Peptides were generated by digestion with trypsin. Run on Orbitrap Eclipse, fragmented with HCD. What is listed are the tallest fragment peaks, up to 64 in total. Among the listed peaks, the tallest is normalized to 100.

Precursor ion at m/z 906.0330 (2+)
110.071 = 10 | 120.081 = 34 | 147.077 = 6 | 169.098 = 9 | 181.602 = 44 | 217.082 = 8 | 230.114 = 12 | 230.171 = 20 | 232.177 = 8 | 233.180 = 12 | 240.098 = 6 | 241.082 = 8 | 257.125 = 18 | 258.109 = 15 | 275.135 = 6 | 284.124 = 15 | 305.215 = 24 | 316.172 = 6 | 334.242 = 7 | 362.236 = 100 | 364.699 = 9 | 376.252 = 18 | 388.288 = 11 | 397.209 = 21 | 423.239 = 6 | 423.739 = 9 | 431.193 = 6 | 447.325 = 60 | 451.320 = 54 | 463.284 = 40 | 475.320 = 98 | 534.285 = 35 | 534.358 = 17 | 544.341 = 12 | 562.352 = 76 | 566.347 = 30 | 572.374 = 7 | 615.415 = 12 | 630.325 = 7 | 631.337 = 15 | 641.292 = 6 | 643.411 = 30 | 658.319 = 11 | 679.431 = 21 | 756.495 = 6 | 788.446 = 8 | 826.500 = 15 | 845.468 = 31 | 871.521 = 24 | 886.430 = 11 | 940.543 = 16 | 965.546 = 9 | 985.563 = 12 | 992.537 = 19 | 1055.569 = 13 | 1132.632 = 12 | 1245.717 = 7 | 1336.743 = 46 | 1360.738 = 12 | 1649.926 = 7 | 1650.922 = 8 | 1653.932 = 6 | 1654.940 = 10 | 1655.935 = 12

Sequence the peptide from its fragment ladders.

In neutral form, the 2+ precursor at m/z 906.0330 has a mass of 1810.051 Da.

y series, read from the C-terminus, starting from water plus a proton (19.018):
y1 451.320: +432.302 = K(+304.21)
y2 566.347: +115.027 = D
y3 679.431: +113.084 = L/I
y4 826.500: +147.069 = F
y5 940.543: +114.043 = N
y6 1055.569: +115.026 = D
y(n) 1336.743: +281.174 = an unread stretch
Gap between the last y ion and the whole peptide (MH+): 474.32 = a gap that may be A + V, or G + L/I, after taking off the terminal +304.21 (this step gives no order)

Reading from the N-terminal end, the b series starts at a proton (1.007):
b1 362.236: +361.229 = G with the terminal +304.21
b2 475.320: +113.084 = L/I
b3 572.374: +97.054 = P
b4 643.411: +71.037 = A
b5 756.495: +113.084 = L/I
b6 871.521: +115.026 = D
b7 985.563: +114.042 = N
b8 1132.632: +147.069 = F
b9 1245.717: +113.085 = L/I
b10 1360.738: +115.021 = D
From the last b ion to the whole peptide (MH+ - H2O): 432.31 = K(+304.21)

The spectrum is assigned to [+304.2071]-GIPALDNFLDK[+304.2071], calculated mass 1810.049 Da. Note that the steps do not separate L from I.

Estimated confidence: near certain, 99%
Fragment annotation:
immonium F: 120.081
internal-PA: 169.098
cleaved tag: 305.215
a1: 334.242
b1: 362.236
internal-PALD: 397.209
a2: 447.325
y1: 451.320
b2: 475.320
y2: 566.347
b3: 572.374
a4: 615.415
b4: 643.411
internal-PALDNF: 658.319
y3: 679.431
b5: 756.495
y4: 826.500
b6: 871.521
y5: 940.543
b7: 985.563
y6: 1055.569
b8: 1132.632
b9: 1245.717
y9: 1336.743
b10: 1360.738